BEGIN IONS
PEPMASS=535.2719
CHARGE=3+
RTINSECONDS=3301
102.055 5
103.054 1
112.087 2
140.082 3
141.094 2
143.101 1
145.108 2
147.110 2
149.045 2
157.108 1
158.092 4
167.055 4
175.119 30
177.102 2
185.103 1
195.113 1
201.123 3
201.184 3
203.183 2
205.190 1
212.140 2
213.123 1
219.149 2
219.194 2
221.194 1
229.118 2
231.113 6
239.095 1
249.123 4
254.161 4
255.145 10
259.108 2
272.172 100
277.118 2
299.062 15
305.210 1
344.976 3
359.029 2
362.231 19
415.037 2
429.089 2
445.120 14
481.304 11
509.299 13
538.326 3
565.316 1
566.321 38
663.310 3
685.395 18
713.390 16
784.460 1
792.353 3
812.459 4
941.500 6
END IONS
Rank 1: [iTRAQ8plex]-GFGFVEFEDPR
Assignment confidence: firm
Calculated monoisotopic mass: 1602.7985 Da; Precursor mass error: -2.9 ppm; Share of listed intensity explained: 79%; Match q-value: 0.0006; Precursor neutral mass: 1602.794 Da; Order not fixed by the main ion series: F7-D9
Peak assignments:
102.055 → imm. E
112.087 → imm. R-17
157.108 → y1-18
158.092 → y1-17
175.119 → y1
201.123 → internal VE-28
229.118 → internal VE
249.123 → internal EF-28
254.161 → y2-18
255.145 → y2-17
259.108 → internal EF-18
272.172 → y2
277.118 → internal EF
305.210 → intact tag
362.231 → b1
481.304 → a2
509.299 → b2
538.326 → a3
566.321 → b3
663.310 → y5
685.395 → a4
713.390 → b4
784.460 → a5
792.353 → y6
812.459 → b5
941.500 → b6

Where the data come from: The sample originates from Rattus rattus. Recorded for this sample: material: INS-1E insulinoma cells; strain: INS-1E. The proteins were cleaved with trypsin. The mass spectrometer used was LTQ Orbitrap Velos, with HCD as the fragmentation method.